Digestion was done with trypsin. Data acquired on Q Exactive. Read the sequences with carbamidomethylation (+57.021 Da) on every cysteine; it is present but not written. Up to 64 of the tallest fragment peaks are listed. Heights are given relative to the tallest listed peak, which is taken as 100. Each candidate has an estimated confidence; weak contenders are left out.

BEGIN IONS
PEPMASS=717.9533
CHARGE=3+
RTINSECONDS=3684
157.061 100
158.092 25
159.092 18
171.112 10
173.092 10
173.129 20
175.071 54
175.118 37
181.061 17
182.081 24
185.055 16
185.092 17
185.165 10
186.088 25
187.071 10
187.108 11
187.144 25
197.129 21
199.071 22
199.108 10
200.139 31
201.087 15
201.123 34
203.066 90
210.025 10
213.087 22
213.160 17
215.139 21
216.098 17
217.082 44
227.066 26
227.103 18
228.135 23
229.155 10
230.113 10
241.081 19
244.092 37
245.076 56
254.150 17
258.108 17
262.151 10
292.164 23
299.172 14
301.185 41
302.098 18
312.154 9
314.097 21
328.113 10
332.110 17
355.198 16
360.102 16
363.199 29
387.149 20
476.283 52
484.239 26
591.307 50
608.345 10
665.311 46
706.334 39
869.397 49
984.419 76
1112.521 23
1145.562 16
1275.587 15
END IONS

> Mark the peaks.
203.066,b2
984.419,y8
175.071,a2
476.283,y4
591.307,y5
869.397,y7
706.334,y6
175.118,y1
363.199,y3
158.092,y1-17
1112.521,y9
314.097,b3-18
302.098,internal EGD
332.110,b3
360.102,internal DED
185.055,b2-18
1275.587,y10
262.151,y2

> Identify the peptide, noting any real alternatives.
1. SDEDEEGDYKDYDDITSR (confidence 0.99)

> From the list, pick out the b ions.
b2 and b3.

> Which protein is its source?
Complement C3 (c3a.2, Q3MU74), residues 745 to 762.

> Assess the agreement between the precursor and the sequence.
Since the calculated m/z is 717.9539, the error works out to -0.9 ppm.

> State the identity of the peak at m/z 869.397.
That peak, m/z 869.397, is y7: the last 7 residues (YDDITSR), charge 1+.